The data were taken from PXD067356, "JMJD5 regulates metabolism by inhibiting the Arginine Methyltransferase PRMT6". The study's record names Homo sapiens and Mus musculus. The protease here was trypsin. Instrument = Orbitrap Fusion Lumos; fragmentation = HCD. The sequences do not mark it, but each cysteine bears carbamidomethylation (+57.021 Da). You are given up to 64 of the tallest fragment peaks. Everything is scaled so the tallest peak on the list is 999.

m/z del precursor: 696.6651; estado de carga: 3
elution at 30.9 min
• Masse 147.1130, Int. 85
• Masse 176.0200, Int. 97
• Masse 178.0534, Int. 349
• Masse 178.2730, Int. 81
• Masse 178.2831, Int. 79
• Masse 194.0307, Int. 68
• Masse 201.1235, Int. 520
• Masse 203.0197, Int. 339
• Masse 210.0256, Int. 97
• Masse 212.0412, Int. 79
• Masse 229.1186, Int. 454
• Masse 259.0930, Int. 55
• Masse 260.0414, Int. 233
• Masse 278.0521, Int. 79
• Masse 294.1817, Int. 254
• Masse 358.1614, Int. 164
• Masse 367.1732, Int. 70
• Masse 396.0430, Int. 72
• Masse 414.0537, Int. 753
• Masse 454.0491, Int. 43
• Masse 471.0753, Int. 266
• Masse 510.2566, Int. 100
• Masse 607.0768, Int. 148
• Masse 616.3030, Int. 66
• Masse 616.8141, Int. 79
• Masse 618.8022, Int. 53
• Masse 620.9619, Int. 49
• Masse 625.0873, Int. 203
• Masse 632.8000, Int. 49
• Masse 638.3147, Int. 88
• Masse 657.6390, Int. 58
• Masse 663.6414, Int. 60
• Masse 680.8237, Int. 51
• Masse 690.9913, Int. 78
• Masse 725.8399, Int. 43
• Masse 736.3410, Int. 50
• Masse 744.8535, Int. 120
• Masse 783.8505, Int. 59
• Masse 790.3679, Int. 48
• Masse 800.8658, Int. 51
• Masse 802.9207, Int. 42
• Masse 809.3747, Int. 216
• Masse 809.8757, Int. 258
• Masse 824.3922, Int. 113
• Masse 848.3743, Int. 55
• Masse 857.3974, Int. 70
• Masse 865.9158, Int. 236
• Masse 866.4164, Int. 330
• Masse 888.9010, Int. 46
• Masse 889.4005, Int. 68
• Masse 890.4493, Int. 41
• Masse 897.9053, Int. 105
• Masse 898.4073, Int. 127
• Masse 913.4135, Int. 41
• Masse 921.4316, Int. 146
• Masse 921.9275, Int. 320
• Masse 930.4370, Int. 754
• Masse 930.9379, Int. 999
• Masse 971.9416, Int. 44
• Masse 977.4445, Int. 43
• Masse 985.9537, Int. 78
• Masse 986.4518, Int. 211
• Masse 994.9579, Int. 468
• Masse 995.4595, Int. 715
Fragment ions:
| m/z | ion |
|---|---|
| 147.1130 | y1 +K |
| 294.1817 | y2 +F |
| 510.2566 | y4 +SE |
| 638.3147 | y5 +Q |
| 824.3922 | y6 +W |
| 616.3030 | y9(2+) +RNH |
| 680.8237 | y10(2+) +E |
| 744.8535 | y11(2+) +Q |
| 809.3747 | y12(2+) +E |
| 865.9158 | y13(2+) +L |
| 930.4370 | y14(2+) +E |
| 994.9579 | y15(2+) +E |
| 663.6414 | y15(3+) |
| 229.1186 | b2 +VE |
| 358.1614 | b3 +E |
| 857.3974 | b7 |
| 632.8000 | b10(2+) +RNH |
| 725.8399 | b11(2+) +W |
| 897.9053 | b14(2+) +QSE |
| 736.3410 | y11-NH3(2+) |
| 800.8658 | y12-NH3(2+) |
| 921.4316 | y14-H2O(2+) |
| 921.9275 | y14-NH3(2+) |
| 985.9537 | y15-H2O(2+) |
| 986.4518 | y15-NH3(2+) |
| 888.9010 | b14-H2O(2+) |
| 889.4005 | b14-NH3(2+) |
| 201.1235 | a2 |
| 690.9913 | parent-NH3(3+) |
| 259.0930 | int. EE |
| 809.8757 | y12(2+)+i |
| 866.4164 | y13(2+)+i |
| 898.4073 | b14(2+)+i |
| 930.9379 | y14(2+)+i |
| 995.4595 | y15(2+)+i |
Ranked matches:
1) VEELEQERNHWQSEFK, probability 99%
Mods: none
Elemental formula: C91H134N26O31
Backbone bonds with an ion: 12 of 15
Protein's organism: Homo sapiens
Precursor neutral mass: 2086.973 Da
Order not shown by the fragments: R8-H10, S13-E14